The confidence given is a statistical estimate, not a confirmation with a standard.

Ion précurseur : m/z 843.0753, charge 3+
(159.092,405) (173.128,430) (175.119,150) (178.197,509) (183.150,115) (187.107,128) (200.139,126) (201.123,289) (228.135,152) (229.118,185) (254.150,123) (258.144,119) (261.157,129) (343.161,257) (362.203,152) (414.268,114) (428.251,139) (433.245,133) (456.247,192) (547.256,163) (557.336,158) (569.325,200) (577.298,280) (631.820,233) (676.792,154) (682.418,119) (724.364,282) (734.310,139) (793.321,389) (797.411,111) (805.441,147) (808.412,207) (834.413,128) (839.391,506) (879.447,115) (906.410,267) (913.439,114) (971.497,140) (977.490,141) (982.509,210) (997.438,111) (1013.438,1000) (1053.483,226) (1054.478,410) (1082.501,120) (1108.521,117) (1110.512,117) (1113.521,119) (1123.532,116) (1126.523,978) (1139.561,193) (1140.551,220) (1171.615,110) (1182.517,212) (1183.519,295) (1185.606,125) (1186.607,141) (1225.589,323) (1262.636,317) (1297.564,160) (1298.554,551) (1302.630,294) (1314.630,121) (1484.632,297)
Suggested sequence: VENILLNDGGNYVLC[Propionamide]DFGSATNK [90%]
Monoisotopic mass: 2526.2061 Da | Explained intensity: 39% | Bonds covered: 15 of 22 | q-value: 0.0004 | Protein: BMP-2-inducible protein kinase (BMP2K, Q9NSY1) | Organism: Homo sapiens | Precursor neutral mass: 2526.204 Da
Matched peaks: 201.123 -> a2+; 229.118 -> b2+; 261.157 -> y2+; 343.161 -> b3+; 362.203 -> y3+; 428.251 -> a4+; 433.245 -> y4+; 456.247 -> b4+; 569.325 -> b5+; 577.298 -> y6+; 682.418 -> b6+; 724.364 -> y7+; 839.391 -> y8+; 1013.438 -> y9+; 1108.521 -> y10-H2O+; 1126.523 -> y10+; 1139.561 -> b11+; 1225.589 -> y11+; 1302.630 -> b12+

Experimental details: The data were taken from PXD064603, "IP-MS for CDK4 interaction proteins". Species sampled: Homo sapiens. Sample details: strain: HEK-293T; material: cells; genotype: Flag-CDK4 overexpression; treatment: anti-Flag immunoprecipitation; time: 48 h after transfection; extract: Flag M2-agarose pull-down, SDS-PAGE. Peptides were generated by digestion with trypsin. Fragmentation was carried out by HCD, with Orbitrap Fusion Lumos as the instrument.